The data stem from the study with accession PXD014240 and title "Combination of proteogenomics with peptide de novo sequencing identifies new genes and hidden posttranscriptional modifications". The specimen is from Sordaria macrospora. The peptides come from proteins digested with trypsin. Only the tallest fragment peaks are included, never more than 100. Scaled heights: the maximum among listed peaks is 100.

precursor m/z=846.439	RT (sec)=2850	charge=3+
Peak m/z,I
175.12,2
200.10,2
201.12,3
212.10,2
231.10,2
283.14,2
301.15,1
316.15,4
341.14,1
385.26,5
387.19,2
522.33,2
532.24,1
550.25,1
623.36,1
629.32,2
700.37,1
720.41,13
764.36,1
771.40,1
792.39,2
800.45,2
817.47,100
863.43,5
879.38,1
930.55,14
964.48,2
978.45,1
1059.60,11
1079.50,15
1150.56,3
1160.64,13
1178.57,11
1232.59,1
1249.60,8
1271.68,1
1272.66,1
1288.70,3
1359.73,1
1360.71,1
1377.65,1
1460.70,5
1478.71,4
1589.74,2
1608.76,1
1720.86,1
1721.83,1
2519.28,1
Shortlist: {"SLDAYKNATDVAQTELPPTHPIR": "high, 99%"}
Calculated monoisotopic mass: 2536.2922 Da; Explained intensity: 92%; Backbone bonds with an ion: 18 of 22; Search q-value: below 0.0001; Species: Sordaria macrospora; Residues the ladder does not order: S1-L2, K6-N7, T19-H20, P21-I22
Fragment matches:
mz,ion
817.47,y7
1079.50,b10
930.55,y8
720.41,y6
1160.64,y10
1178.57,b11
1059.60,y9
1249.60,b12
385.26,y3
1460.70,b14-H2O
863.43,b8
316.15,b3
1478.71,b14
1288.70,y11
201.12,b2
387.19,b4
800.45,y7-NH3
231.10,int TE
283.14,int AQT-H2O
1589.74,b15-H2O
964.48,b9
200.10,int AQ
792.39,b7
175.12,y1
1377.65,b13
1232.59,b12-NH3
1720.86,b16
550.25,b5
623.36,y5
1271.68,y11-NH3
1359.73,y12
532.24,b5-H2O
301.15,int AQT